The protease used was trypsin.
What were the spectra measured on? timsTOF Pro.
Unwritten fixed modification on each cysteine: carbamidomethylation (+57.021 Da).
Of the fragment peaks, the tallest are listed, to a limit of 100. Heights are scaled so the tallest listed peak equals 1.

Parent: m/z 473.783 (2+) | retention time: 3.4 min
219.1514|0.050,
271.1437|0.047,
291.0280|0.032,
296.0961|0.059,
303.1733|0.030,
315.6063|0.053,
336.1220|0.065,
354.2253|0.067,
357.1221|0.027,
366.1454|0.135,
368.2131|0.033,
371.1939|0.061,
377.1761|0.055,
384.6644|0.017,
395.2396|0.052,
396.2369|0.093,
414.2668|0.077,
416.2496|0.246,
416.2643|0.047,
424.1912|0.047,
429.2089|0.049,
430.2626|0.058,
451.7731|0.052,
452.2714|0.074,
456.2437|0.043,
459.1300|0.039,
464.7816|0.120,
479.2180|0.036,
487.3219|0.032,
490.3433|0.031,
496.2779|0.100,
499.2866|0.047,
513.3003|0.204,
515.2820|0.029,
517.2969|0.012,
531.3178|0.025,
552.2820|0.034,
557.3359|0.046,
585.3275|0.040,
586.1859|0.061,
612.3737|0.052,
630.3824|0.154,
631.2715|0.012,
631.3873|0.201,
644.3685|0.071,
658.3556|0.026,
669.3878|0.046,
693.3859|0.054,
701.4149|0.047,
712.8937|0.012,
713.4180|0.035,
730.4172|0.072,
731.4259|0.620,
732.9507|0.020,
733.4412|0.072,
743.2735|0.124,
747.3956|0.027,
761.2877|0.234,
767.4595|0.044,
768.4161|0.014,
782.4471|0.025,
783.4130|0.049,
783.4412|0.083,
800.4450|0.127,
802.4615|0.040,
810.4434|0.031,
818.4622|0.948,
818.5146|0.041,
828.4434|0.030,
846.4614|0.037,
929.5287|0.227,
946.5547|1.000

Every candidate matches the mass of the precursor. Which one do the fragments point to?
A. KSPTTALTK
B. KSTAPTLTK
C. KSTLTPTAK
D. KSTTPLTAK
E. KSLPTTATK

The peptide is KSTLTPTAK (C). The b and y ion matches total 4 for A, 4 for B, 8 for C, 5 for D and 3 for E.

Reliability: almost certain, 99%
Fragment ions:
y4 416.25
y5 517.30
y6 630.38
y7 731.43
y8 818.46
b4 430.26
b5 531.32
b8 800.45
y5-H2O 499.29
y6-H2O 612.37
y7-H2O 713.42
b5-H2O 513.30
b8-H2O 782.45
b8-NH3 783.41
prec-H2O^2 464.78
prec 946.55
int. TPTA 371.19